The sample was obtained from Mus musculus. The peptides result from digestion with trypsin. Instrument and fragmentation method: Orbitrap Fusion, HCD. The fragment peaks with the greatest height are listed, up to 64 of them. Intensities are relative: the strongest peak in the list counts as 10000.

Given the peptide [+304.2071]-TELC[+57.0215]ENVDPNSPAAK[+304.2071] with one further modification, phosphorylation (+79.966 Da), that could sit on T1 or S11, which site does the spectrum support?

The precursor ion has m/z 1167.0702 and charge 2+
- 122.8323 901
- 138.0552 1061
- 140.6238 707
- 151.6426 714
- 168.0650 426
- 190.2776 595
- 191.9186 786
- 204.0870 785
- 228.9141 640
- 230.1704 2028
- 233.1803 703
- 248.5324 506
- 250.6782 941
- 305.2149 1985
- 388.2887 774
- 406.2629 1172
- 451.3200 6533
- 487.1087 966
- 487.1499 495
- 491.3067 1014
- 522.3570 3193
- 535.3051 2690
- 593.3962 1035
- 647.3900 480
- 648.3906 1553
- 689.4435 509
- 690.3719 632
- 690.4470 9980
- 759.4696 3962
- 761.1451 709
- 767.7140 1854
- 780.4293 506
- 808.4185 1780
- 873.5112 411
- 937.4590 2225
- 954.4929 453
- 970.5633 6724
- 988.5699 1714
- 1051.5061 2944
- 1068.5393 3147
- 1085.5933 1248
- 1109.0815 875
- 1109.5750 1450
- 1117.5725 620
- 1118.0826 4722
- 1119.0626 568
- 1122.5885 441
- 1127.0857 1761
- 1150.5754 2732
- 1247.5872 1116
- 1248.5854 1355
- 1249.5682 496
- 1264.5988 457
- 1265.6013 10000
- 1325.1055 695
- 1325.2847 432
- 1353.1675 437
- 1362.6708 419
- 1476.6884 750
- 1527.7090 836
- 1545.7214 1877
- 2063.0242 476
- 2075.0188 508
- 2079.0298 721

Checked against b6+ at 1051.5061, y7+ at 1068.5393 and b8+ at 1265.6013: S11 fits, no fit for T1. Site = S11; peptide = [+304.2071]-TELC[+57.0215]ENVDPNS[+79.9663]PAAK[+304.2071].

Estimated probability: 99%
Matched peaks: 1265.6013 b8+ | 690.4470 y4+ | 970.5633 y7-H3PO4+ | 451.3200 y1+ | 1118.0826 precursor-H3PO4++ | 759.4696 y5-H3PO4+ | 522.3570 y2+ | 1068.5393 y7+ | 1051.5061 b6+ | 1150.5754 b7+ | 535.3051 b2+ | 937.4590 b5+ | 305.2149 tag ion | 1545.7214 b11-H3PO4+ | 808.4185 b4+ | 648.3906 b3+ | 1248.5854 b8-NH3+ | 1085.5933 y8-H3PO4+ | 406.2629 b1+ | 1247.5872 b8-H2O+ | 593.3962 y3+ | 1476.6884 b10+ | 780.4293 a4+ | 873.5112 y6-H3PO4+